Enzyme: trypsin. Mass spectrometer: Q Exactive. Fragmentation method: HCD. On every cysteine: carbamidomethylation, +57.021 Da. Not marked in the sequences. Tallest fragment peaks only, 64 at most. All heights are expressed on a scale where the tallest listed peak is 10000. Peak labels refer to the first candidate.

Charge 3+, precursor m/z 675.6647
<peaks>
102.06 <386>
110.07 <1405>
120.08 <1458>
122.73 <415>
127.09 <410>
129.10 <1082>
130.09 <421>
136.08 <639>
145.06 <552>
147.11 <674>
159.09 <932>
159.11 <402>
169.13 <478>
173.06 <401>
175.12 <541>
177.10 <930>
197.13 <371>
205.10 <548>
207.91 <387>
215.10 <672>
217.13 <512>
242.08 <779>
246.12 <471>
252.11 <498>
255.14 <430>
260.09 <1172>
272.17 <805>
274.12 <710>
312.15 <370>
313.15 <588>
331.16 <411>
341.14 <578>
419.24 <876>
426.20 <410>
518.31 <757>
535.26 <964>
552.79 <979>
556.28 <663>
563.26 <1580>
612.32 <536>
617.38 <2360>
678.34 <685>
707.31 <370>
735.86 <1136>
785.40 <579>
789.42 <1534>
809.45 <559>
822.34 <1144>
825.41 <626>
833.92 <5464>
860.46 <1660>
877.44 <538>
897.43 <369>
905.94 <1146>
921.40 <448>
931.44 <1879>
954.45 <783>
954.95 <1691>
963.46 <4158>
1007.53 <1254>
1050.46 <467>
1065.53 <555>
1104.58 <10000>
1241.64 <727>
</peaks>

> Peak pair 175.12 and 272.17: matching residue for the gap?
The two peaks differ by 97.05; this matches proline (P), residue mass 97.05.

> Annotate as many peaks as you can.
1104.58: y10; 833.92: y15^2; 963.46: y18^2; 617.38: y5; 954.95: y18-NH3^2; 860.46: y8; 563.26: PVDNH internal; 789.42: y7; 120.08: imm(F); 110.07: imm(H); 1007.53: y9; 260.09: N[Deamidated]GS internal; 905.94: y17^2; 735.86: y13^2; 552.79: y10^2; 419.24: y3; 272.17: y2; 954.45: y18-H2O^2; 242.08: N[Deamidated]GS-H2O internal; 518.31: y4; 1241.64: y11; 678.34: y12^2; 215.10: b2; 825.41: y15-NH3^2; 785.40: y14^2; 341.14: b4-H2O; 145.06: GS internal; 175.12: y1; 877.44: y16^2; 612.32: y11-H2O^2; 252.11: NH internal; 169.13: PV-CO internal; 921.40: b9; 255.14: y2-NH3; 426.20: PVDN internal; 173.06: N[Deamidated]G internal; 197.13: PV internal; 312.15: PVD internal; 897.43: y17-NH3^2

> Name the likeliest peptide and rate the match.
VN[Deamidated]GSPVDNHPFAGDVVFPR
Match probability: 99%

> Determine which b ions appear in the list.
b2 and b9.

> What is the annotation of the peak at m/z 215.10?
Identity of m/z 215.10: b2 - the first 2 residues (VN), charge 1+.